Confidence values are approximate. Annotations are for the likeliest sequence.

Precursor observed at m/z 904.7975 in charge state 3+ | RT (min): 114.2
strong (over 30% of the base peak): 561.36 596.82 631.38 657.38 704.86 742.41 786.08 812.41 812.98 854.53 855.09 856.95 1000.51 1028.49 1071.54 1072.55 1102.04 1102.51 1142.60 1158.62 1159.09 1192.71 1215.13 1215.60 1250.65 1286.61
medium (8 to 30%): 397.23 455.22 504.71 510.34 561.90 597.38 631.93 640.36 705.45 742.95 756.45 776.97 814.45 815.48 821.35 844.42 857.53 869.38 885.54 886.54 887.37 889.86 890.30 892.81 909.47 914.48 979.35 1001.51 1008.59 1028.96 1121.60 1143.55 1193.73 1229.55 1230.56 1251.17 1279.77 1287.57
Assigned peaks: 397.23 -> y4+, 510.34 -> y5+, 640.36 -> b10++ or y6-NH3+, 657.38 -> y6+, 742.41 -> b12++, 756.45 -> y7+, 776.97 -> b13-H2O++, 786.08 -> b13++, 812.41 -> b14-H2O++, 821.35 -> b14++, 856.95 -> b15++, 885.54 -> y8+, 909.47 -> b6+, 914.48 -> b16++, 1000.51 -> y9+, 1001.51 -> y9+ 13C, 1008.59 -> b7+, 1028.49 -> b18++, 1071.54 -> y10+, 1072.55 -> y10+ 13C, 1102.04 -> b19++, 1121.60 -> b8+, 1142.60 -> y11+, 1143.55 -> y11+ 13C, 1158.62 -> b20++, 1192.71 -> b9+, 1193.73 -> b9+ 13C, 1215.60 -> b21++, 1229.55 -> y12+, 1230.56 -> y12+ 13C, 1250.65 -> b22++, 1279.77 -> b10+, 1286.61 -> y13+, 1287.57 -> y13+ 13C
Peptide: [TMTpro]-EFAAGEVLASFGSAADEVFLLAHG
Match confidence: 99%
PTMs: a TMTpro tag on the N-terminus
Elemental formula: C118[13C]7H187N27[15N]2O38
Theoretical neutral mass: 2711.3767 Da
Error: -2.2 ppm
Intensity explained: 58%
Cleavages seen: 17 of 23
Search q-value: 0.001
Protein: cAMP-binding proteins-catabolite gene activator and regulatory subunit of cAMP-dependent protein kinase (KY5_5379, A0A291QFU9)
Residues: 115-138
Neutral mass: 2711.371 Da
Residues the ladder does not order: E1-E6, H23-G24

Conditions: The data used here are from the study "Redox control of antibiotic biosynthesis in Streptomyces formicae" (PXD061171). Sample from Streptomyces formicae. Experimental condition: material: whole-cell biomass; medium: SFM agar; time: 5 days growth. The protease used was trypsin. For these measurements the instrument was Orbitrap Eclipse and fragmentation was done by CID. Fragment m/z values are accurate only to about 0.5.